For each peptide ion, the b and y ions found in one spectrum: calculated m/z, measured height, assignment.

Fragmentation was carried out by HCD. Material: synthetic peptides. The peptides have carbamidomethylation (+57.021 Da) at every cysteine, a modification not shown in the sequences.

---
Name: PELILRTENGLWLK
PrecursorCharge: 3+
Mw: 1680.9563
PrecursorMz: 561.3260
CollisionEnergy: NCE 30
Mz: [147.113, 227.103, 260.197, 340.187, 361.732, 446.276, 453.271, 558.812, 562.309, 566.355, 615.354, 618.851, 671.896, 711.891, 728.438, 730.425, 792.959, 960.515, 1123.611, 1236.695]
y: [21, 35, 14, 10, 3, 5, 3, 3, 11, 1, 20, 4, 30, 4, 100, 3, 77, 2, 3, 10]
ion: ["y_1", "b_2", "y_2", "b_3", "b_6++", "y_3", "b_4", "y_9++", "b_10++", "b_5", "y_10++", "b_11++", "y_11++", "b_12++", "y_12++", "y_6", "y_13++", "y_8", "b_10", "b_11"]

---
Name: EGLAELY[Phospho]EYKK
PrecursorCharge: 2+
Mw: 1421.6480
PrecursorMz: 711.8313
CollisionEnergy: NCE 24
Mz: [147.113, 187.071, 275.208, 300.155, 371.193, 438.271, 500.235, 526.739, 562.257, 567.314, 613.319, 618.799, 647.310, 810.343, 856.349, 923.427, 985.391, 1052.470, 1123.507, 1148.455, 1276.550]
y: [33, 25, 5, 45, 27, 14, 23, 12, 68, 11, 12, 38, 36, 75, 3, 100, 5, 68, 77, 13, 18]
ion: ["y_1", "b_2", "y_2", "b_3", "b_4", "y_3", "b_5", "y_7++", "y_8++", "y_4", "b_6", "y_9++", "y_10++", "y_5", "b_7", "y_6", "b_8", "y_7", "y_8", "b_9", "b_10"]

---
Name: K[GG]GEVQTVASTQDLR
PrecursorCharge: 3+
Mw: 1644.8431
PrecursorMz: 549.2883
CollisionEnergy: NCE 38
Mz: [175.119, 288.203, 300.167, 403.230, 429.209, 528.278, 531.289, 632.336, 656.336, 719.368, 757.384, 790.405, 889.474, 990.521]
y: [25, 74, 7, 10, 22, 30, 16, 20, 20, 54, 27, 100, 12, 7]
ion: ["y_1", "y_2", "b_2", "y_3", "b_3", "b_4", "y_4", "y_5", "b_5", "y_6", "b_6", "y_7", "y_8", "y_9"]